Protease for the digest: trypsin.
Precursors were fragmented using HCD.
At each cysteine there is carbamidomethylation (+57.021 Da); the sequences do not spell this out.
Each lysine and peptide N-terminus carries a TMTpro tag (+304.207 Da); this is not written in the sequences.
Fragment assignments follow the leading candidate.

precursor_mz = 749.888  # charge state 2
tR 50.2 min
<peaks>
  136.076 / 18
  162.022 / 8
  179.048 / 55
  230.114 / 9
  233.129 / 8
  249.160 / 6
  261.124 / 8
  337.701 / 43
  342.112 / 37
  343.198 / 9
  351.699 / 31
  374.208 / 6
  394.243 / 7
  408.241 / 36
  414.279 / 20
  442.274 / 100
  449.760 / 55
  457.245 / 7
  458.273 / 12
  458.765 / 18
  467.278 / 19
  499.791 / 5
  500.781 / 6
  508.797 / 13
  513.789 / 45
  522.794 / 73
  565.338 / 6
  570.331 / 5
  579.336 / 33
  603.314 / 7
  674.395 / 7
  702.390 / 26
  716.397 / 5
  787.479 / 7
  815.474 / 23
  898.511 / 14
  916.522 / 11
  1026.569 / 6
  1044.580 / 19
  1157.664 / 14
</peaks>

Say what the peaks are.
y1 +C at 179.05; y2 +Y at 342.11; b1 +H at 442.27; b3 +PY at 702.39; b4 +L at 815.47; b4²⁺ at 408.24; b5 +T at 916.52; b5²⁺ at 458.77; b6 +Q at 1044.58; b6²⁺ at 522.79; b7 +L at 1157.66; b7²⁺ at 579.34; b5-H2O at 898.51; b5-H2O²⁺ at 449.76; b6-H2O at 1026.57; b6-H2O²⁺ at 513.79; b7-H2O²⁺ at 570.33; a1 at 414.28; a3 at 674.40; a4 at 787.48; TQ internal at 230.11; PY-CO internal at 233.13; PY internal at 261.12; LTQ internal at 343.20; PYL internal at 374.21; PYLTQ internal at 603.31; PYLTQL internal at 716.40; immonium Y at 136.08

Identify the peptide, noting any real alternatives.
1. HPYLTQLYC (0.99)